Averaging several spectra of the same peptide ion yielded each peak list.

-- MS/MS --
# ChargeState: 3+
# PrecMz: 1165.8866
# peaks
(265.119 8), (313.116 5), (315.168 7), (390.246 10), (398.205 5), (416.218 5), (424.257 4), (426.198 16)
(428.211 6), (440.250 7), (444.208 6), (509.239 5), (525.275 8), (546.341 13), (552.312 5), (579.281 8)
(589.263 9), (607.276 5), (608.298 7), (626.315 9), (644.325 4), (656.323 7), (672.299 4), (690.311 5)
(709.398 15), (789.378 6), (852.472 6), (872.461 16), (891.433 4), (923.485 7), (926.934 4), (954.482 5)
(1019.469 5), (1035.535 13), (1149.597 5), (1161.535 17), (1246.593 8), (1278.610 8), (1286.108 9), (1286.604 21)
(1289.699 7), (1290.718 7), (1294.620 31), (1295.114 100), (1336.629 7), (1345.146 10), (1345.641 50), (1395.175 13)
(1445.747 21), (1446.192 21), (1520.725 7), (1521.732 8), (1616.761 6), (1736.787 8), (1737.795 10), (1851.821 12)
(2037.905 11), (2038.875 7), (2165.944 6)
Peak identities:
390.246: y3
546.341: y5
709.398: y6
872.461: y7
1035.535: y8
1278.610: y10
1520.725: y12
1736.787: y14
1851.821: y15
2037.905: y16
1019.469: y16^2
2165.944: y17
1161.535: y19^2
1246.593: y21^2
1295.114: y22^2
1345.641: y23^2
1395.175: y24^2
265.119: b2
1286.108: y22-18^2
1286.604: y22-17^2
1336.629: y23-18^2
1521.732: y27-18^2
589.263: b6-17
690.311: b7-17
789.378: b8-17
424.257: int PGIGV
552.312: int PGIGVQ
1737.795: y14 iso1
2038.875: y16 iso1
Sequence: YTNGGLTVTPGIGVQWN[+0.9840]SENQNEYYYGVSRK
Reliability: favoured
Other possibilities: YTNGGLTVTPGIGVQWNSEN[+0.9840]QNEYYYGVSRK (outside chance)
The site of the modification is ambiguous.
Source protein: MltA-interacting protein (mipA, P0A908)

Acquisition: The sample was sourced from Escherichia coli. Fragmentation: HCD.